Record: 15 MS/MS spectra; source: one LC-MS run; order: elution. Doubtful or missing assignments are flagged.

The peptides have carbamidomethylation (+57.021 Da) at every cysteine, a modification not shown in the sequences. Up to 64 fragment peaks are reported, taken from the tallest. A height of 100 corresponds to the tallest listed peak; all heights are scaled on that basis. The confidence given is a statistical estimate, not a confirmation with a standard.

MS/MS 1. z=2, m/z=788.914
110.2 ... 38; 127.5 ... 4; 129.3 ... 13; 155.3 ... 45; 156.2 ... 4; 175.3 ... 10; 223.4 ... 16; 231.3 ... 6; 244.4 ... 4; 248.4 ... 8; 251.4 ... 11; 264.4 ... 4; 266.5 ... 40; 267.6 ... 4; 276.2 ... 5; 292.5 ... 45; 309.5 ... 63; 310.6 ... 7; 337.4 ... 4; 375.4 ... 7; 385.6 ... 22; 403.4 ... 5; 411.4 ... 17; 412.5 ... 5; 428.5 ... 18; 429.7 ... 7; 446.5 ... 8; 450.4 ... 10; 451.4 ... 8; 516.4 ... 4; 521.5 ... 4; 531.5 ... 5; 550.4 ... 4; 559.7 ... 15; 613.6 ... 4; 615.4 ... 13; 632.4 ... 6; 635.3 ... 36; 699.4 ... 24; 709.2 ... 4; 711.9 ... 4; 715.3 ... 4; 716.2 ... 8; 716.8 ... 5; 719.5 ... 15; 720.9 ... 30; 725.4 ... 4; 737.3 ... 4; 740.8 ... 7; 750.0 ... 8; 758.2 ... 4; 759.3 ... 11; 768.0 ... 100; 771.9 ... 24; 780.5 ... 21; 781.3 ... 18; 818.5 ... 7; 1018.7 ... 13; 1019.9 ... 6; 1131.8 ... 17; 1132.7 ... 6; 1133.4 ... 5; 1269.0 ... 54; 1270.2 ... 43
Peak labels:
  175.3 y1
  276.2 y2
  375.4 y3
  632.4 y5
  719.5 y6
  818.5 y7
  1018.7 y9
  1131.8 y10
  1269.0 y11
  635.3 y11 2+
  309.5 b2
  446.5 b3
  559.7 b4
  615.4 y5-NH3
  292.5 b2-NH3
  428.5 b3-H2O
  613.6 b5-NH3
  531.5 a4
  1132.7 y10 13C
Top hit: HK(carb)HIAEVSQEVTR, probability 0.90

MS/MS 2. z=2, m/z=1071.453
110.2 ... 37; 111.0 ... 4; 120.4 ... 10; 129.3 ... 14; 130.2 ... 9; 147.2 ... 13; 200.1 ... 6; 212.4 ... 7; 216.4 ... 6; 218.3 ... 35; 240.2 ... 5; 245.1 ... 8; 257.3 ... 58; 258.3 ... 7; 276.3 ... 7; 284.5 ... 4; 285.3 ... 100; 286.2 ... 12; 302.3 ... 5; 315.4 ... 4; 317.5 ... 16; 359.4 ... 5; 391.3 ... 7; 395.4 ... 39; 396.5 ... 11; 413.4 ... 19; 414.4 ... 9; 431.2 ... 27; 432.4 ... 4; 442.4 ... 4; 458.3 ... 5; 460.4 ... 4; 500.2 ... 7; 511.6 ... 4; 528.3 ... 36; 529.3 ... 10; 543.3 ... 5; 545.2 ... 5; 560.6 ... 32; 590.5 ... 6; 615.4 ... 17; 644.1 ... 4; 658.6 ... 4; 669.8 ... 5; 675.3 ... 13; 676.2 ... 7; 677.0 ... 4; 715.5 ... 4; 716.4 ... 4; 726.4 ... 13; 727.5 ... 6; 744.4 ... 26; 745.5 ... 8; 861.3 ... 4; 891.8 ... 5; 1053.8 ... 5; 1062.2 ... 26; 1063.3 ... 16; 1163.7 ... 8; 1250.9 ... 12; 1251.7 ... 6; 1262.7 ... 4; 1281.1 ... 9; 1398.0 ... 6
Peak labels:
  147.2 y1
  218.3 y2
  317.5 y3
  431.2 y4
  560.6 y5
  675.3 y6
  1163.7 y11
  1250.9 y12
  285.3 b2
  413.4 b3
  528.3 b4
  615.4 b5
  744.4 b6
  129.3 y1-H2O
  543.3 y5-NH3
  658.6 y6-NH3
  395.4 b3-H2O
  726.4 b6-H2O
  1262.7 b11-H2O
  257.3 a2
  716.4 a6
  1062.2 precursor-H2O 2+
  120.4 F immonium
  396.5 b3-H2O 13C
  529.3 b4 13C
  676.2 y6 13C
  745.5 b6 13C
  1251.7 y12 13C
Top hit: HFQDSEFSSSQGEDENVAK selected as M+1, probability 0.80; HFQDSEFSSSQ(deam)GEDENVAK, probability 0.10
Either deamidation, or the instrument picked a heavier isotope.

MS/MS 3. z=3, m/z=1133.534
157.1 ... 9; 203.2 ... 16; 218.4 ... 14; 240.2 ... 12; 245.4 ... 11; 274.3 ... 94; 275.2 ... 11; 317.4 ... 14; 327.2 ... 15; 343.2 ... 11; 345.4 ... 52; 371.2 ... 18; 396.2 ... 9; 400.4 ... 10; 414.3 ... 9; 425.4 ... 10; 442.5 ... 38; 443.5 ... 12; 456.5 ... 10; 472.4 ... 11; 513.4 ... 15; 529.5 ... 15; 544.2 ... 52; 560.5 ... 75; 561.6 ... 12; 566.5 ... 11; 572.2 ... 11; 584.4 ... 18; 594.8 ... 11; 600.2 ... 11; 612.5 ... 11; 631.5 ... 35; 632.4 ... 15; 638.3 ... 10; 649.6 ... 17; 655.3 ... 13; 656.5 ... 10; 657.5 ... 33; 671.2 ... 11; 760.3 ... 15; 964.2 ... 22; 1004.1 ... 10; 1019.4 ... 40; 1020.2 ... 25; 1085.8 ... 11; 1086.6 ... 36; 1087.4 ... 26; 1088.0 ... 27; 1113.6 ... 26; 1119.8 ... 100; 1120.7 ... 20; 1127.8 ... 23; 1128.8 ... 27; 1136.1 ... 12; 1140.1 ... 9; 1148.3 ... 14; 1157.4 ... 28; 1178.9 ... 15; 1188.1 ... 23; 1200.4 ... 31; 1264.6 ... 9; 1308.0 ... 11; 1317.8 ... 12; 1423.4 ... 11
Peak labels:
  218.4 y2
  560.5 y6
  631.5 y7
  1086.6 y12
  544.2 y12 2+
  964.2 y20 2+
  203.2 b2
  274.3 b3
  345.4 b4
  442.5 b5
  513.4 b6
  584.4 b7
  1157.4 b24 2+
  566.5 b7-H2O
  1148.3 b24-H2O 2+
  1127.8 precursor-H2O 3+
  443.5 b5 13C
  561.6 y6 13C
  632.4 y7 13C
  1087.4 y12 13C
Top hit: SDAAPAASDSKPSSAEPAPSSK(carb)ETPAASEAPSSAAK, probability 0.25; SDAAPAASDSK(carb)PSSAEPAPSSKETPAASEAPSSAAK, probability 0.05
The fragments leave the site open.

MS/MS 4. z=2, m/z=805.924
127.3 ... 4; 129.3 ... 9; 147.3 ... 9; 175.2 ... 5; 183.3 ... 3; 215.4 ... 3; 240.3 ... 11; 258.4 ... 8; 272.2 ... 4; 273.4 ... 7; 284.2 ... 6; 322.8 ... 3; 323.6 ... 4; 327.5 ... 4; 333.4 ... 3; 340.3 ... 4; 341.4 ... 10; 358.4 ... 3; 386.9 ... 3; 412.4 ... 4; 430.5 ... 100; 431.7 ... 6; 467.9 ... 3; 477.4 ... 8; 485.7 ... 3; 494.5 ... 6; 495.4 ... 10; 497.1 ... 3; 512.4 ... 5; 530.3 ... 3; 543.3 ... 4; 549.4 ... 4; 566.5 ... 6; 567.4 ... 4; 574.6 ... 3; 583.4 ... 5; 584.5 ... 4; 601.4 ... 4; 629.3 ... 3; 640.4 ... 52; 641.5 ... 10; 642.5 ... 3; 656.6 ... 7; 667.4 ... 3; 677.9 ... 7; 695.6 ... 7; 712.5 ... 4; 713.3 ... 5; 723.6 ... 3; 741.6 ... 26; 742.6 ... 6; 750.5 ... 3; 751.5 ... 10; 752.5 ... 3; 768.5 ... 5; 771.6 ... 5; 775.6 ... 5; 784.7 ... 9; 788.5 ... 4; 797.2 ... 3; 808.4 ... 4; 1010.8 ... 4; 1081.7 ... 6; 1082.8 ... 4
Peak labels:
  147.3 y1
  333.4 y3
  430.5 y4
  640.4 y6
  768.5 y7
  1010.8 y9
  1081.7 y10
  741.6 y13 2+
  530.3 b4
  601.4 b5
  129.3 y1-H2O
  412.4 y4-H2O
  750.5 y7-H2O
  751.5 y7-NH3
  240.3 b2-H2O
  341.4 b3-H2O
  512.4 b4-H2O
  583.4 b5-H2O
  712.5 b6-H2O
  477.4 b8-H2O 2+
  431.7 y4 13C
  641.5 y6 13C
  752.5 y7-NH3 13C
  1082.8 y10 13C
Top hit: EQTK(carb)AELQPLPGEK, probability 0.90

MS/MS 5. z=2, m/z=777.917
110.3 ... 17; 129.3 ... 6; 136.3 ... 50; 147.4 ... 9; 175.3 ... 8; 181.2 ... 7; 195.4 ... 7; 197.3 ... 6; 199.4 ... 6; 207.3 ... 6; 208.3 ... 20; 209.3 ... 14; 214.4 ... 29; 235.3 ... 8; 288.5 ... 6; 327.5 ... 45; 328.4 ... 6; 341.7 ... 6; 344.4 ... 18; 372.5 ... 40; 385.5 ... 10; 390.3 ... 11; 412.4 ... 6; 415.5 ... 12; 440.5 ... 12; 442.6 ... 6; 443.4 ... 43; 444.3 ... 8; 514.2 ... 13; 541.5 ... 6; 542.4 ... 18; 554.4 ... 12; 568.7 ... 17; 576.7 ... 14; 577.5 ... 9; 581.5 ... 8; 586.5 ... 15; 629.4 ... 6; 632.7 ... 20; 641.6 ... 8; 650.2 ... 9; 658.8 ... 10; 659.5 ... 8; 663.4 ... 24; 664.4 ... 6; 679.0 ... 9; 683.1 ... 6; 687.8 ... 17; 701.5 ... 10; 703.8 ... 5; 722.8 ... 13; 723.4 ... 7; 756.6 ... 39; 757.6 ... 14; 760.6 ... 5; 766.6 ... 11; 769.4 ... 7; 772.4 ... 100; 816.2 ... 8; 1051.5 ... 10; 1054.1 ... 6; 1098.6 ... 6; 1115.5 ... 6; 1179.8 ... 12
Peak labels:
  175.3 y1
  288.5 y2
  385.5 y3
  586.5 y6
  701.5 y7
  214.4 b2
  327.5 b3
  440.5 b4
  514.2 b9 2+
  1098.6 y10-NH3
  197.3 b2-NH3
  722.8 b6-NH3
  412.4 a4
Top hit: VNLIK(carb)QDDGGSPIR, probability 0.90

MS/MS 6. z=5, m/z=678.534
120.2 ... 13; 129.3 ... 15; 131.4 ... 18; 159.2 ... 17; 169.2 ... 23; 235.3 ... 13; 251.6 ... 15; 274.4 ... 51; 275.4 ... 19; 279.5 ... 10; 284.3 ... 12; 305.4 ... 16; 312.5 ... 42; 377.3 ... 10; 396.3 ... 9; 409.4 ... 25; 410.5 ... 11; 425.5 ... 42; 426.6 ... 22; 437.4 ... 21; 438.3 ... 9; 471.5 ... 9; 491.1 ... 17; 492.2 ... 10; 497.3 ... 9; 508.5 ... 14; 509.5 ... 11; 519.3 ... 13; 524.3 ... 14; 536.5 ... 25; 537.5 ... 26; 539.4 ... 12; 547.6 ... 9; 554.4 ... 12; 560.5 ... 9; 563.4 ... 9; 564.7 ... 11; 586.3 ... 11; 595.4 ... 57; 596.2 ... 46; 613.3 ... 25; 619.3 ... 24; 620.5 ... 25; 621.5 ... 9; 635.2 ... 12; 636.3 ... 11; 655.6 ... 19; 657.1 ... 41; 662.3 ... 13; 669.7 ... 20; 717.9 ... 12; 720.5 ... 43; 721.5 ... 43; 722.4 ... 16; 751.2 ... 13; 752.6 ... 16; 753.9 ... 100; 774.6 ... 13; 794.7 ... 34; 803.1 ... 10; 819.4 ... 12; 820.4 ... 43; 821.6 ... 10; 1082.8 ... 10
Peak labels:
  274.4 y4 2+
  662.3 y5
  539.4 y9 2+
  312.5 b6 2+
  752.6 b7
  753.9 b14 2+
  120.2 F immonium
Top hit: SSHLPTEVTEKPQ(deam)AVPVSFEFSEAKDENER, probability 0.20; SSHLPTEVTEKPQAVPVSFEFSEAKDENER selected as M+1, probability 0.15

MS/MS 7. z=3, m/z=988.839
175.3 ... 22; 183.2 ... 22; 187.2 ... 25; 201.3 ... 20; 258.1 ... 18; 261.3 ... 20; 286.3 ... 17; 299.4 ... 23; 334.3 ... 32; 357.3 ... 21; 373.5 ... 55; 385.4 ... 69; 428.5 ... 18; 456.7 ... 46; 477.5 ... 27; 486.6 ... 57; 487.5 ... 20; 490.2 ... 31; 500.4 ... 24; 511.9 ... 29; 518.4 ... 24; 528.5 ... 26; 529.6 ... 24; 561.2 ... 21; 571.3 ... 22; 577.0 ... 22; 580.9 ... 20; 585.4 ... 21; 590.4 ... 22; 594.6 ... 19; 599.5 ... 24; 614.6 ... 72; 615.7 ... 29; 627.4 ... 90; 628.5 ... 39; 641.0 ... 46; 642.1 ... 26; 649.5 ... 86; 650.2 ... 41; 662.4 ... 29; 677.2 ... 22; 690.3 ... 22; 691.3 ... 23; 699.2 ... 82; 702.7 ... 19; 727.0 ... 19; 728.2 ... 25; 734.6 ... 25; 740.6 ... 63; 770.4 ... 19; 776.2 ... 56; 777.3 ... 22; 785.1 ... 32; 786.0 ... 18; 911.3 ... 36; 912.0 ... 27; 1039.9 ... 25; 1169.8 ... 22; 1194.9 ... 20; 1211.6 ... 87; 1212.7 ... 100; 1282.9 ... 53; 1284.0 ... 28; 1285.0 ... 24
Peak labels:
  175.3 y1
  385.4 y3
  486.6 y4
  614.6 y5
  357.3 y6 2+
  456.7 y8 2+
  1039.9 y9
  1211.6 y11
  1282.9 y12
  528.5 b5
  627.4 b6
  511.9 b10 2+
  585.4 b11 2+
  649.5 b12 2+
  699.2 b13 2+
  187.2 b2-H2O
  740.6 b14-H2O 2+
  500.4 a5
  599.5 a6
  487.5 y4 13C
  615.7 y5 13C
  628.5 b6 13C
  1284.0 y12 13C
Top hit: FGGEHVPNSPFQVTALAGDQPTVQTPLR selected as M+1, probability 0.90

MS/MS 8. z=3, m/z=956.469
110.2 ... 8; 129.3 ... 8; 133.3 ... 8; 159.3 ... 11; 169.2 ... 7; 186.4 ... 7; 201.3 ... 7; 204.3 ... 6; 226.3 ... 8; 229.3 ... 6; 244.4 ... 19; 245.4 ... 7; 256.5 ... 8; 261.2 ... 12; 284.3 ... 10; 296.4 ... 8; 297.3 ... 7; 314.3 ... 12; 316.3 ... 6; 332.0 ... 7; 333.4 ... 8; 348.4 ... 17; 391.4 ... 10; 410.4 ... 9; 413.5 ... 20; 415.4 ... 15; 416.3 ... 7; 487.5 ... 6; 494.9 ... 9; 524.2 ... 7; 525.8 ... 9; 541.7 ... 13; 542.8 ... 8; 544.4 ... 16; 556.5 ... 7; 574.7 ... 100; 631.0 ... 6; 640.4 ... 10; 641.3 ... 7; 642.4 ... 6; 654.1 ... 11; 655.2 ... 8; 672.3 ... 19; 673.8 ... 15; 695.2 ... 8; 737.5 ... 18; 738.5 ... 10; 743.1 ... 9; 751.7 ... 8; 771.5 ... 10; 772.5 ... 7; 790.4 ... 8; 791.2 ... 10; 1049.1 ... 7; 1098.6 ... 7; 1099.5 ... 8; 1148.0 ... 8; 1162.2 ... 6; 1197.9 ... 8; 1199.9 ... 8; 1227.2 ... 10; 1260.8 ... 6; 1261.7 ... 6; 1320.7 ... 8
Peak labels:
  204.3 y2
  261.2 y3
  348.4 y4
  574.7 y6
  737.5 y7
  1260.8 y12
  631.0 y12 2+
  695.2 y13 2+
  751.7 y14 2+
  1162.2 y22 2+
  229.3 b2
  415.4 b3
  544.4 b4
  672.3 b5
  771.5 b6
  129.3 y1-H2O
  556.5 y6-H2O
  201.3 a2
  110.2 H immonium
  159.3 W immonium
  738.5 y7 13C
  1261.7 y12 13C
Top hit: MPWEQVQGQLPALQDTGHLYPESGGK selected as M+1, probability 0.65; MPWEQVQGQLPALQ(deam)DTGHLYPESGGK, probability 0.20

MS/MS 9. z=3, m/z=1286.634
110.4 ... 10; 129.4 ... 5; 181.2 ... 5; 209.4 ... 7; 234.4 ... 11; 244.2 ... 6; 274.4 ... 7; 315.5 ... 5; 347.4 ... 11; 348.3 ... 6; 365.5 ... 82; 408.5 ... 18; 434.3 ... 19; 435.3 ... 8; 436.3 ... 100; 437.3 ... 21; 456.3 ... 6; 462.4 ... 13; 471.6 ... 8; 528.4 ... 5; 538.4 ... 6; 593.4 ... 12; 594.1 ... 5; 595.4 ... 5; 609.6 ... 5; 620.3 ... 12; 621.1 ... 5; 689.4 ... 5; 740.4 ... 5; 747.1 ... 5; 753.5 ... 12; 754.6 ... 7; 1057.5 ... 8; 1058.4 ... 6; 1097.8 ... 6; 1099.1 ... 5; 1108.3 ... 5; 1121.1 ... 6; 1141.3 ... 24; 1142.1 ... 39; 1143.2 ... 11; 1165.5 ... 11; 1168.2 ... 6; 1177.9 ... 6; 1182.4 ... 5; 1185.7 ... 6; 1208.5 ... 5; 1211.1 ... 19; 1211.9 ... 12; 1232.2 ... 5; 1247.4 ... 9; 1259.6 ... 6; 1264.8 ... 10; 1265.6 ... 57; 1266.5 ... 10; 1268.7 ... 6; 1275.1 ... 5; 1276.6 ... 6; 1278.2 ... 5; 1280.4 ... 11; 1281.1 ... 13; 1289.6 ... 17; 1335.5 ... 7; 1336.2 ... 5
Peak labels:
  234.4 y2
  347.4 y3
  434.3 y4
  620.3 y6
  1185.7 y11
  593.4 y11 2+
  1335.5 y24 2+
  1141.3 y31 3+
  365.5 b3
  436.3 b4
  1142.1 b31 3+
  1268.7 b12-NH3
  1280.4 precursor-H2O 3+
  110.4 H immonium
  437.3 b4 13C
Top hit: VQHAPPEM(ox)GPQPSAEASWQFFMSDKPLNLSVSLSK selected as M+1, probability 0.75; VQHAPPEMGPQPSAEASWQFFM(ox)SDKPLNLSVSLSK selected as M+1, probability 0.10
The fragments leave the site open.

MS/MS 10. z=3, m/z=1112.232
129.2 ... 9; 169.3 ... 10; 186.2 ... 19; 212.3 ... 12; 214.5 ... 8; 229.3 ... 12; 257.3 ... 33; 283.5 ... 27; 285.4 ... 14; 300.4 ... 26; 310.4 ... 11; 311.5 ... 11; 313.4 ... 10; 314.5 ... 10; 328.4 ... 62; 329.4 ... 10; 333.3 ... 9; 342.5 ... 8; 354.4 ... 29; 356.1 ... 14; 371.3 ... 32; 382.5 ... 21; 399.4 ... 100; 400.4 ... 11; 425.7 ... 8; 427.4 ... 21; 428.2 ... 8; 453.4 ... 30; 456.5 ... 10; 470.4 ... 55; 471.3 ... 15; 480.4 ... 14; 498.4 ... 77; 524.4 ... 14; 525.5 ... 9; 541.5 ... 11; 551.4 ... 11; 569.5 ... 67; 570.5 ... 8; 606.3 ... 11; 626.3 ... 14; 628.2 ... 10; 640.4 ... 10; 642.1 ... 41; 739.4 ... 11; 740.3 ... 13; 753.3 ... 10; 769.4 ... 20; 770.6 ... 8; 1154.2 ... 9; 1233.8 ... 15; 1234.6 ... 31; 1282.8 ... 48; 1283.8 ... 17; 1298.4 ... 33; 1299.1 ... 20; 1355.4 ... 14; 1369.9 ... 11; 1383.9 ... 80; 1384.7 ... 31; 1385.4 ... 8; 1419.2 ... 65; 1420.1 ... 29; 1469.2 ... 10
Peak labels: no assignments
Top hit: no confident match

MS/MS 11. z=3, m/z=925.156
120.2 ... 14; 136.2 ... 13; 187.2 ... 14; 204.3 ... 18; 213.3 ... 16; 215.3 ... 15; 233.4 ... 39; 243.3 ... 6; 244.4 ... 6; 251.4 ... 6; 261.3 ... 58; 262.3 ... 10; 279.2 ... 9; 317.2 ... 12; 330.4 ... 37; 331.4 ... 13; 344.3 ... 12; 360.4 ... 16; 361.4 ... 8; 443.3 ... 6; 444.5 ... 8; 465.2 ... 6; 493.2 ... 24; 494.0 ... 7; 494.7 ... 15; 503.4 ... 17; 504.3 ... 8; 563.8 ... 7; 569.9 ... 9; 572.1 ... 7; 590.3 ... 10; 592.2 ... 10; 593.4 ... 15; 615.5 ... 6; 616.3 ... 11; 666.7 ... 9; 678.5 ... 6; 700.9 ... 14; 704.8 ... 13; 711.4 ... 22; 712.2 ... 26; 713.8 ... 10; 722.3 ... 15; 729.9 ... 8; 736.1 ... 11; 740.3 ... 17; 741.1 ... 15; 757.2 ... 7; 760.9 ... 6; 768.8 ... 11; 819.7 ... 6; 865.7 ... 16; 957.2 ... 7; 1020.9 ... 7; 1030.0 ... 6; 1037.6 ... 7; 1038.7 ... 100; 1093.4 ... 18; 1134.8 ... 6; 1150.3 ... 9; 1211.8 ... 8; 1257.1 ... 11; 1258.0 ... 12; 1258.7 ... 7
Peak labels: no assignments
Top hit: not identified

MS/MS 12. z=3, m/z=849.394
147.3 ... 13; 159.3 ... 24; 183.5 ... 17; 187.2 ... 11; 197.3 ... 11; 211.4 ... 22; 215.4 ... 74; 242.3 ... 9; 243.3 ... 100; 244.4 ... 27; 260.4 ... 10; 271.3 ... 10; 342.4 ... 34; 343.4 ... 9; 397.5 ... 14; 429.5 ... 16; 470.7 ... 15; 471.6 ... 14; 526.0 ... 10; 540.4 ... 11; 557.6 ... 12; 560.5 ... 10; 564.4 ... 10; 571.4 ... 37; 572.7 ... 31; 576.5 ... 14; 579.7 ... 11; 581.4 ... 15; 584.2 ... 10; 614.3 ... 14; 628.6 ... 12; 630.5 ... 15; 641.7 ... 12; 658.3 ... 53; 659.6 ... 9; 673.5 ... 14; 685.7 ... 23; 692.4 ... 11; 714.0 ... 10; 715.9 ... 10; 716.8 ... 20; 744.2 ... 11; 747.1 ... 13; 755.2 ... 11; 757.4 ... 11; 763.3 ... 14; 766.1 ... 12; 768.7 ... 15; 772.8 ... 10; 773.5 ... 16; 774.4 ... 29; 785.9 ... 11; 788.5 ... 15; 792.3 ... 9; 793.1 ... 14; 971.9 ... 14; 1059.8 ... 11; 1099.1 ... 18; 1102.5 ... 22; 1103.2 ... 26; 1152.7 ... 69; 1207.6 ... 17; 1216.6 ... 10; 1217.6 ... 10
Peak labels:
  147.3 y1
  397.5 y3
  658.3 y5
  773.5 y6
  766.1 y12 2+
  1216.6 y20 2+
  243.3 b2
  342.4 b3
  429.5 b4
  540.4 y4-NH3
  215.4 a2
  159.3 W immonium
Top hit: LEVSDDLENVCNWVVDTCLHK selected as M+1, probability 0.40; LEVSDDLENVCN(deam)WVVDTCLHK, probability 0.30; LEVSDDLEN(deam)VCNWVVDTCLHK, probability 0.15

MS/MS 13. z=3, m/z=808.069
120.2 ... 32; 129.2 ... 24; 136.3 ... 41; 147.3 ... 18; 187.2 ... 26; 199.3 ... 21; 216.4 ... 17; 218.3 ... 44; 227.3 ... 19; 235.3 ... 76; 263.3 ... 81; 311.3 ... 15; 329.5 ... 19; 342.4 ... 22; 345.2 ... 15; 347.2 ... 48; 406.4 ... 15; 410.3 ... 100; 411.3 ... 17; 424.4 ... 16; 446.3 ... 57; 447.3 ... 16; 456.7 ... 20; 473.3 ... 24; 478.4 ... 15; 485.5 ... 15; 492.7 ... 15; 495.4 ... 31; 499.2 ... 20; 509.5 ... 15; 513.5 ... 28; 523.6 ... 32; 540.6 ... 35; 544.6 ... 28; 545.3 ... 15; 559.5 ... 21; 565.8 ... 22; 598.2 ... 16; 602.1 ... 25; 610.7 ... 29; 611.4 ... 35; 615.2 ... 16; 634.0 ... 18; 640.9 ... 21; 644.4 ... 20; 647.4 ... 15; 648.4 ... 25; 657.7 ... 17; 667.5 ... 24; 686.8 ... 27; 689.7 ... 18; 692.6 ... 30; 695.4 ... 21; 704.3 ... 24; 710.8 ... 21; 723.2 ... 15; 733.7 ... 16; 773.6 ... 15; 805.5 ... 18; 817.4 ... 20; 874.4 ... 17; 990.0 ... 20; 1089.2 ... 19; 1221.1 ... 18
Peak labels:
  147.3 y1
  218.3 y2
  347.2 y3
  446.3 y4
  559.5 y5
  817.4 y8
  874.4 y9
  545.3 y11 2+
  263.3 b2
  410.3 b3
  523.6 b4
  667.5 b11 2+
  129.2 y1-H2O
  235.3 a2
  495.4 y10 2+ or a4
  120.2 F immonium
  136.3 Y immonium
  411.3 b3 13C
  447.3 y4 13C
Top hit: VYFIYEGYQGLVDGGSNIVEAK selected as M+1, probability 0.85

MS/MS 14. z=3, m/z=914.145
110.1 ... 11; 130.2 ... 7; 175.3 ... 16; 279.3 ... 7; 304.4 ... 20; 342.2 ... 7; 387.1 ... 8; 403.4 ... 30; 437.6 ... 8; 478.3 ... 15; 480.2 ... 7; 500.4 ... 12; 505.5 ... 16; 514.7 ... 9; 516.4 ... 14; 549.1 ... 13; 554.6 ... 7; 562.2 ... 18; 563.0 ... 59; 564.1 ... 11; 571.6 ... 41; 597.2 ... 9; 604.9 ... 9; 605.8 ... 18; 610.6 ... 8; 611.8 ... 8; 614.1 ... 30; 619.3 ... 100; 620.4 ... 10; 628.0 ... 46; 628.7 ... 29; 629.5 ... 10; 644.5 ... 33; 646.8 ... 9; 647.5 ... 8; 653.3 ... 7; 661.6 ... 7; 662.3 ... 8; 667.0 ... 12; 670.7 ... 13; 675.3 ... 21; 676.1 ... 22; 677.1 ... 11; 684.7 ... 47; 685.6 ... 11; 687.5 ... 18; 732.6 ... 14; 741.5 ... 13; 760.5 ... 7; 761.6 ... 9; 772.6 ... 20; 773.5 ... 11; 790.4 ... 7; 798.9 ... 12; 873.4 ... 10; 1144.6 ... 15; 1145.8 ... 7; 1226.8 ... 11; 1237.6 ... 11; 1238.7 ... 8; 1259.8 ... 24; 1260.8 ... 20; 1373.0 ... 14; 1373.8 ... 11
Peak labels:
  175.3 y1
  304.4 y2
  403.4 y3
  516.4 y4
  644.5 y5
  772.6 y6
  387.1 y6 2+
  437.6 y7 2+
  1259.8 y11
  1373.0 y12
  1226.8 y21 2+
  684.7 b11 2+
  741.5 b12 2+
  500.4 b4-H2O
  647.5 b5-H2O
  760.5 b6-H2O
  563.0 b9-H2O 2+
  676.1 b11-H2O 2+
  732.6 b12-H2O 2+
  110.1 H immonium
  773.5 y6 13C
  1260.8 y11 13C
  1373.8 y12 13C
Top hit: QCNN(deam)FLLHNLILDTGITQQLVER, probability 0.45; QCN(deam)NFLLHNLILDTGITQQLVER, probability 0.35; Q(deam)CNNFLLHNLILDTGITQQLVER, probability 0.10; QCNNFLLHN(deam)LILDTGITQQLVER, probability 0.05
The fragments leave the site open.

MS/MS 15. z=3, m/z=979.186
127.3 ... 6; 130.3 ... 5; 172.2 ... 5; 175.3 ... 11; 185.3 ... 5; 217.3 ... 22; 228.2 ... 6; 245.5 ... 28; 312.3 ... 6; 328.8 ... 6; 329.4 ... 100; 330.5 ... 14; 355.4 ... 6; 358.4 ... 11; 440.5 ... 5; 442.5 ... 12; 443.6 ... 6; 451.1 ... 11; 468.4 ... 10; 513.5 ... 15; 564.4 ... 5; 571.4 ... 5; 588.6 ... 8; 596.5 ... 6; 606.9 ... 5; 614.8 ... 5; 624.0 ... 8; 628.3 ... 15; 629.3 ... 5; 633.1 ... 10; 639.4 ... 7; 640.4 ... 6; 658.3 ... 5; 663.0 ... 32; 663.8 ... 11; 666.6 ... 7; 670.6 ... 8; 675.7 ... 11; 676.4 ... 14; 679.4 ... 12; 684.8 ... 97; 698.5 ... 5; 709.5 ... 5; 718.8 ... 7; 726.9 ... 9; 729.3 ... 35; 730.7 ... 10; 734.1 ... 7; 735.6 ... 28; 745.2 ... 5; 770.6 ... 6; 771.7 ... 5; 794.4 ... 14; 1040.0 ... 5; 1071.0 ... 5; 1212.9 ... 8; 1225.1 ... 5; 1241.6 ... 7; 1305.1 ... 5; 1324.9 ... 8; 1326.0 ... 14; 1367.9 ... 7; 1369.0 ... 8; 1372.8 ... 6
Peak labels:
  175.3 y1
  329.4 y3
  442.5 y4
  513.5 y5
  628.3 y6
  729.3 y7
  1367.9 y13
  684.8 y13 2+
  734.1 y14 2+
  245.5 b2
  358.4 b3
  1212.9 b11
  606.9 b11 2+
  735.6 b13 2+
  312.3 y3-NH3
  675.7 y13-H2O 2+
  217.3 a2
  451.1 y8 2+ or y13-H2O 3+
  629.3 y6 13C
Top hit: MLISSEDVLHSWAVPSLGLK(carb)TDAIPGR, probability 0.85

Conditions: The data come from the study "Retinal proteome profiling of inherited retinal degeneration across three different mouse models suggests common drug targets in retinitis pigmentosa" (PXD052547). Source organism: Mus musculus. Experimental condition: material: retina; genotype: RhoP23H/WT heterozygous; health: retinitis pigmentosa model (autosomal dominant). Enzyme: trypsin. How were the spectra acquired? On Orbitrap Fusion Lumos, using HCD. Fragment masses are of low resolution, good to about 0.5 m/z.